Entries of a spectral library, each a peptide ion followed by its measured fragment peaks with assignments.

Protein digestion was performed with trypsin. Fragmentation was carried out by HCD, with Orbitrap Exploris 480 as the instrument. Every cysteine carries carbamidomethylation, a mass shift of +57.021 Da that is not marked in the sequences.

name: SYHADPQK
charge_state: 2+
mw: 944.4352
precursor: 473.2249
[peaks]
101.071; 10 imm(Q) / 110.071; 49 imm(H) / 129.102; 100 y1-H2O / 130.086; 28 y1-NH3 / 147.113; 69 y1 / 166.098; 12 /
175.119; 43 / 183.149; 34 / 204.134; 13 / 211.144; 22 / 223.108; 21 a2 / 226.118; 16 /
228.134; 19 / 233.095; 9 b2-H2O / 246.181; 10 / 255.084; 9 / 261.090; 11 / 285.092; 14 /
313.958; 24 / 315.956; 22 / 317.218; 10 / 324.130; 25 internal HAD / 327.202; 9 / 348.177; 24 y6++ /
372.224; 43 y3 / 388.163; 14 b3 / 441.259; 22 / 456.255; 15 / 464.253; 13 / 464.744; 12 /
558.289; 12 y5 / 567.301; 11 / 574.225; 33 b5 / 618.289; 9 / 671.375; 19 / 685.365; 12 /
695.348; 17 y6 / 735.369; 30 / 770.443; 21 / 834.442; 28
Estimated probability: 98%

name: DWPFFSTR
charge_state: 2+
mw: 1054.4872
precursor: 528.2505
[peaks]
101.060; 4 / 109.065; 2 / 111.080; 3 / 113.060; 5 / 115.075; 3 / 120.081; 9 imm(F) /
123.080; 5 / 130.065; 4 / 131.070; 3 / 132.081; 11 / 137.096; 1 / 139.075; 2 /
141.091; 2 / 143.045; 15 / 158.084; 2 / 159.092; 6 imm(W) / 169.086; 2 / 170.060; 1 /
175.119; 4 y1 / 187.087; 11 / 191.118; 5 / 217.133; 20 internal PF-CO / 239.081; 2 / 245.128; 13 internal PF /
256.108; 5 / 260.197; 2 / 267.076; 2 / 274.118; 48 a2 / 284.103; 11 b2-H2O / 302.113; 14 b2 /
363.198; 7 y3 / 377.698; 40 y6++ / 392.197; 2 internal PFF / 510.267; 38 y4 / 651.334; 3 / 657.336; 36 y5 /
736.379; 1 y6-H2O / 737.363; 3 y6-NH3 / 754.388; 100 y6 / 837.415; 4
Estimated probability: 99%

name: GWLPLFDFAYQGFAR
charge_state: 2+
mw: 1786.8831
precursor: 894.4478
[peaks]
101.060; 27 / 109.065; 20 / 111.080; 17 / 113.060; 28 / 115.075; 24 / 120.081; 10 imm(F) /
121.101; 10 / 123.081; 41 / 125.060; 13 / 130.065; 10 / 131.070; 15 / 132.081; 9 /
137.096; 13 / 139.075; 13 / 141.091; 8 / 153.091; 8 / 157.086; 8 / 169.086; 17 /
175.119; 7 y1 / 179.107; 8 / 183.149; 37 internal LP-CO / 211.144; 33 internal LP / 216.113; 14 a2 / 244.108; 100 b2 /
357.192; 7 b3 / 358.215; 8 internal PLF / 450.246; 11 y4 / 473.240; 18 internal PLFD / 578.304; 9 y5 / 716.357; 27 y12++ /
716.858; 31 y12++ 13C / 741.370; 22 y6 / 772.898; 10 y13++ / 788.909; 7 / 812.406; 22 y7 / 959.473; 32 y8 /
1074.501; 34 y9 / 1221.569; 48 y10 / 1334.654; 14 y11 / 1431.706; 71 y12
Estimated probability: 99%

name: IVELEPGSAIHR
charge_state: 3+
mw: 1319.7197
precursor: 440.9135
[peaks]
102.055; 17 imm(E) / 110.071; 19 imm(H) / 120.081; 20 / 129.102; 20 / 147.113; 11 / 175.119; 23 y1 /
185.092; 13 / 185.165; 73 a2 / 197.128; 15 / 201.123; 12 / 213.087; 17 / 213.160; 24 b2 /
215.139; 33 / 225.123; 12 / 229.118; 18 / 232.140; 12 / 243.134; 23 / 245.103; 21 /
251.150; 9 / 263.114; 42 / 273.098; 18 / 291.109; 50 / 309.119; 11 / 312.178; 9 y2 /
342.203; 11 b3 / 343.233; 14 / 345.225; 16 / 354.729; 35 / 369.206; 67 y7++ / 422.246; 28 /
424.722; 18 y8-H2O++ / 431.251; 25 / 458.309; 71 / 571.393; 90 / 629.377; 12 / 640.353; 22 y6 /
669.429; 12 / 671.349; 11 / 737.406; 100 y7 / 866.447; 16 y8
Estimated probability: 99%